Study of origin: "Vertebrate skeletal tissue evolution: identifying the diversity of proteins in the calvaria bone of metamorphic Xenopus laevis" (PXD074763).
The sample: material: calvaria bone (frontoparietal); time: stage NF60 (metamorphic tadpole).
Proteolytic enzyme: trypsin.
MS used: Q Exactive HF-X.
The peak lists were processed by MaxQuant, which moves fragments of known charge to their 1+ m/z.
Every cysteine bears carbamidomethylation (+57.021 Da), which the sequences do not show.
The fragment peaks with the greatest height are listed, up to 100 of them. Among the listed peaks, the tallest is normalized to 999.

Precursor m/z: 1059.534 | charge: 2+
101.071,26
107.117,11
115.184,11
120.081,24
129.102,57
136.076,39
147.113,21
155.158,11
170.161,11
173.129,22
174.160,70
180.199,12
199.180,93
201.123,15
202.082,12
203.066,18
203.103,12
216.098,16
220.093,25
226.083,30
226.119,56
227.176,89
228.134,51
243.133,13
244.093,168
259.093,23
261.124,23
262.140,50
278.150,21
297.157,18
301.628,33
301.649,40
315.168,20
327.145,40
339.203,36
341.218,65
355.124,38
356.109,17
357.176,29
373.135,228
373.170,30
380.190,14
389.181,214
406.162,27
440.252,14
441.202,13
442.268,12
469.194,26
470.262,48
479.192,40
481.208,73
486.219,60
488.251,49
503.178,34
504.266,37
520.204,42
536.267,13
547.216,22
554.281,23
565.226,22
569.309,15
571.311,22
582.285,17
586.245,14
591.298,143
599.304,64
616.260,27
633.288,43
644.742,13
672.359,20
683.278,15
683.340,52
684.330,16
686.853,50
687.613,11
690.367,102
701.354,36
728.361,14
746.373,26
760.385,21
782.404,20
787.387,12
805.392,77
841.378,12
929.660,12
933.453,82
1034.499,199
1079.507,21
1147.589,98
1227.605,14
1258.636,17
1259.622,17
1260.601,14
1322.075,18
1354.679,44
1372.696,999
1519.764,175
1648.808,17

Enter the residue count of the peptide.
18 amino acid residues.

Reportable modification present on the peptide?
No, none.

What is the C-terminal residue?
Lysine (K)

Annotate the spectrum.
101.071: immonium Q, 120.081: immonium F, 129.102: y1-H2O, 147.113: y1, 173.129: SL-CO internal, 199.180: a2, 201.123: SL internal, 216.098: NE-CO internal, 226.083: NE-H2O internal, 226.119: PQ internal, 227.176: b2, 228.134: LN internal, 243.133: LE internal, 244.093: NE internal, 259.093: EE internal, 262.140: y2, 339.203: PQL internal, 341.218: b3, 355.124: NEE-H2O internal, 357.176: LNE internal, 373.135: NEE internal, 373.170: y3-H2O, 406.162: EEF internal, 440.252: PQLT internal, 442.268: a4, 470.262: b4, 486.219: LNEE internal, 504.266: y4, 520.204: NEEF internal, 571.311: a5, 591.298: y5, 599.304: b5, 672.359: y6-H2O, 683.340: PQLTQD internal, 686.853: y12++, 690.367: y6, 728.361: b6-H2O, 746.373: b6, 760.385: y13++, 787.387: y7-H2O, 805.392: y7, 933.453: y8, 1034.499: y9, 1147.589: y10, 1354.679: y12-H2O, 1372.696: y12, 1519.764: y13, 1648.808: y14

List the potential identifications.
LLNEEFPQLTQDVSLEDK
Assignment confidence: 99%

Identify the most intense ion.
mz=1372.696; ion=y12; description=the last 12 residues (PQLTQDVSLEDK), charge 1+